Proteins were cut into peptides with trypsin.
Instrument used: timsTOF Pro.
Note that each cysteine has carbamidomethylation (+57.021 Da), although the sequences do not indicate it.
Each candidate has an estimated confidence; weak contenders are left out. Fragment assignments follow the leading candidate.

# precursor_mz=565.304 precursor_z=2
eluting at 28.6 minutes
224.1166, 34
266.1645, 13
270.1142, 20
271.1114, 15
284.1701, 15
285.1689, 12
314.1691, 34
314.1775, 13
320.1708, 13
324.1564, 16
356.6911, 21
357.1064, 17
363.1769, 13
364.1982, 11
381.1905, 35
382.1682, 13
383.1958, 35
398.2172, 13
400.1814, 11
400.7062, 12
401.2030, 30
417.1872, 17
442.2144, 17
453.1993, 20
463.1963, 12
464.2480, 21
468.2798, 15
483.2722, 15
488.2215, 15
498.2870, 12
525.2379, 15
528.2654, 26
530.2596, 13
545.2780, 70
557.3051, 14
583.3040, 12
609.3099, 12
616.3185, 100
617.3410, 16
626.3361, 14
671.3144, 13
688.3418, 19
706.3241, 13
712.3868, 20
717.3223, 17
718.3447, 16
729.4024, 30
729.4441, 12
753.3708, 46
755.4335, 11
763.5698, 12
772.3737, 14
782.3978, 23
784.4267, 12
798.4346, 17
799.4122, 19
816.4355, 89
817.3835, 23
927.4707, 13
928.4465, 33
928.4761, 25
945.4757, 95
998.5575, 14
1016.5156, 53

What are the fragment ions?
284.17: y2 | 314.17: b3 | 356.69: y6-17(2+) | 381.19: y3-17 | 383.20: b4-18 | 398.22: y3 | 401.20: b4 | 545.28: y4 | 616.32: y5 | 712.39: y6-17 | 729.40: y6 | 798.43: y7-18 | 799.41: y7-17 | 816.44: y7 | 927.47: y8-18 | 928.45: y8-17 | 945.48: y8 | 1016.52: y9

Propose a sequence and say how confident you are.
LAESLAFNHK
How sure: near certain, 99%
Competing matches: n/a

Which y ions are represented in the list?
y2, y3, y4, y5, y6, y7, y8 and y9.

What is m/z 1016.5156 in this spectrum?
m/z 1016.5156: y9, the last 9 residues (AESLAFNHK), charge 1+.